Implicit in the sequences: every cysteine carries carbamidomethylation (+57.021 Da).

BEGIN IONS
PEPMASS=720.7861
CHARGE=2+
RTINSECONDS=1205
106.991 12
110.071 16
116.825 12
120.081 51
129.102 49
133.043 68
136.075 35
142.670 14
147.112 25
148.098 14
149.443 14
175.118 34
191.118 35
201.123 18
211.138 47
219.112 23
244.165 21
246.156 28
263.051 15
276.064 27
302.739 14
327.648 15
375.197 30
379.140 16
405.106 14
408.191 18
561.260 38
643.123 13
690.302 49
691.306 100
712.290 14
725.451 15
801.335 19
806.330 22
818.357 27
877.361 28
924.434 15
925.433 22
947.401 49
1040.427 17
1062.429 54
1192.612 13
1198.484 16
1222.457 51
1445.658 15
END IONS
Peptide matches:
1. FACDEQEADEAR | near certain
Elemental formula: C57H85N17O25S; Calculated mass: 1439.5623 Da; Precursor error: -3.2 ppm; Intensity explained: 49%; Bond coverage: 9 of 11; Precursor neutral mass: 1439.558 Da
Annotated peaks:
- 120.081: Imm-F
- 133.043: Imm-C(cam)
- 175.118: y(1)
- 191.118: a(2)
- 219.112: b(2)
- 246.156: y(2)
- 276.064: internal CD
- 375.197: y(3)
- 379.140: b(3)
- 405.106: internal CDE
- 561.260: y(5)
- 690.302: y(6)
- 801.335: y(7)-NH3
- 818.357: y(7)
- 947.401: y(8)
- 1062.429: y(9)
- 1222.457: y(10)

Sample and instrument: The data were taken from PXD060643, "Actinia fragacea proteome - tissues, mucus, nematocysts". The biological source of the sample is Actinia fragacea. Digestion was done with trypsin. MS/MS acquired on Q Exactive HF.